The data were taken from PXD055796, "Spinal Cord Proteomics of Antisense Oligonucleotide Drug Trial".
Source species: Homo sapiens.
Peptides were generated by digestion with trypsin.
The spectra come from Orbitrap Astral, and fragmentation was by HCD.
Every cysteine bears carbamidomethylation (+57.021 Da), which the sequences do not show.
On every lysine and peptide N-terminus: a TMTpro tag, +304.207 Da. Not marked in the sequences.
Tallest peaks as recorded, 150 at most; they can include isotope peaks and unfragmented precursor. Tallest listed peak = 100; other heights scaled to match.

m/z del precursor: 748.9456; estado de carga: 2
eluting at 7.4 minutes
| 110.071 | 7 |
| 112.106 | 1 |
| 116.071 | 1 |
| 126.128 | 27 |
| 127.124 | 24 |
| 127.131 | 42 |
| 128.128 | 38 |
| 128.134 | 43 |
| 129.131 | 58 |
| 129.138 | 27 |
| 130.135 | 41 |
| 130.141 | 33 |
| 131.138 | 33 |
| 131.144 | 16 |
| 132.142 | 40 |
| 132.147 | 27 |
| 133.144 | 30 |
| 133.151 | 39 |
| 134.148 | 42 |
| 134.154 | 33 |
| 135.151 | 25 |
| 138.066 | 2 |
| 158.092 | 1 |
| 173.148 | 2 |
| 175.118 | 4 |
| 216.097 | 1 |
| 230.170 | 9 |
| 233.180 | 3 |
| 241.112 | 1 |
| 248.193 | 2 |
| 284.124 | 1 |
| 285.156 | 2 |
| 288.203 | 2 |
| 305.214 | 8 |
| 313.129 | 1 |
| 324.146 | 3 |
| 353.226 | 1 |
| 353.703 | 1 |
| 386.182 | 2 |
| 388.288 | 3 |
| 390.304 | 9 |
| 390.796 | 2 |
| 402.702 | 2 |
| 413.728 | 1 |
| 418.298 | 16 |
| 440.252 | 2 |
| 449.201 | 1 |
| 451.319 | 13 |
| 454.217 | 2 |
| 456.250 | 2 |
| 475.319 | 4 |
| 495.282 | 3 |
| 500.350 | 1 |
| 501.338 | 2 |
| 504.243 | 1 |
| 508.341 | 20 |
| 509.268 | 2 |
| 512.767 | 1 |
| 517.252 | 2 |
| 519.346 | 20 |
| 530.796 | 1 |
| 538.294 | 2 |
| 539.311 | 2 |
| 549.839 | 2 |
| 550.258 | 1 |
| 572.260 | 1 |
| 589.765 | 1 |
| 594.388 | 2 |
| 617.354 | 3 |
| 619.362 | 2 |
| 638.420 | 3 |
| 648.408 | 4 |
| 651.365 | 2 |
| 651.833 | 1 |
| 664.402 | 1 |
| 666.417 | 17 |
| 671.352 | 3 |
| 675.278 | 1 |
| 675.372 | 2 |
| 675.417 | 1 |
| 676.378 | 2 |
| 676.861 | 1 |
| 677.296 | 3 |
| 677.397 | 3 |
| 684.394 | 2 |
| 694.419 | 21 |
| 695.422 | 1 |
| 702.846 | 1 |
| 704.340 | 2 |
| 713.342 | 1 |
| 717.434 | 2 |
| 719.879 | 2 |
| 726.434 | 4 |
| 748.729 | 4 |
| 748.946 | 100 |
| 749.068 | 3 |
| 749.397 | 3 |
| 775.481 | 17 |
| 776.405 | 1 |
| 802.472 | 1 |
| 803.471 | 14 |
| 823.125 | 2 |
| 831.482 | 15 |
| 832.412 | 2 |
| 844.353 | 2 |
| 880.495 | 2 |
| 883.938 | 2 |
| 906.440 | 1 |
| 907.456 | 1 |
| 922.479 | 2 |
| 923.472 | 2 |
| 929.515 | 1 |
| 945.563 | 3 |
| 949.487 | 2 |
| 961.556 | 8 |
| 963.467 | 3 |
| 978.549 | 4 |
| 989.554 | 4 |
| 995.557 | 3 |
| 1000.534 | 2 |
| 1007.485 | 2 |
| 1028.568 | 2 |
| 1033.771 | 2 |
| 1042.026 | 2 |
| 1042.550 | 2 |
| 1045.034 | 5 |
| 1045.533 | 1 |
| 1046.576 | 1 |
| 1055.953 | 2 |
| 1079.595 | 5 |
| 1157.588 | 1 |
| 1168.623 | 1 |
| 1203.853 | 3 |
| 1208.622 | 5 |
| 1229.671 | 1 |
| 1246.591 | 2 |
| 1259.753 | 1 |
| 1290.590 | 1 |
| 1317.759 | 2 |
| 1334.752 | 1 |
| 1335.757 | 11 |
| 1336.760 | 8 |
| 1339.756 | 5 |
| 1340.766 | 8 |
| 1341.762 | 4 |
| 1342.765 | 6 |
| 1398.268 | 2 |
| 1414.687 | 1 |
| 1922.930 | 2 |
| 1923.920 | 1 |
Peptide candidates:
  ITFHWGK (99%)
Modifications: only the fixed ones
Molecular formula: C60[13C]14H111N13[15N]4O15
Error: -2.0 ppm
Bonds covered: 6 of 6
From protein: Receptor-type tyrosine-protein phosphatase zeta (PTPRZ1, P23471)
Position in protein: 126-132
Measured neutral mass: 1495.877 Da
Order not fixed by the main ion series: none
Peak annotations:
imm. H: 110.071
tag reporter: 126.128
tag reporter: 127.124
tag reporter: 127.131
tag reporter: 128.128
tag reporter: 128.134
tag reporter: 129.131
tag reporter: 129.138
tag reporter: 130.135
tag reporter: 130.141
tag reporter: 131.138
tag reporter: 131.144
tag reporter: 132.142
tag reporter: 132.147
tag reporter: 133.144
tag reporter: 133.151
tag reporter: 134.148
tag reporter: 134.154
tag reporter: 135.151
whole tag: 305.214
int HW: 324.146
int TFH: 386.182
a1: 390.304
b1: 418.298
y1: 451.319
b5++: 495.282
b2-H2O: 501.338
y2: 508.341
b2: 519.346
int TFHW: 572.260
a3: 638.420
b3-H2O: 648.408
b3: 666.417
y3-NH3: 677.397
y3: 694.419
y3 M+1: 695.422
prec++: 748.946
a4: 775.481
b4: 803.471
y4: 831.482
a5: 961.556
y5: 978.549
b5: 989.554
b6-H2O: 1028.568
b6: 1046.576
y6: 1079.595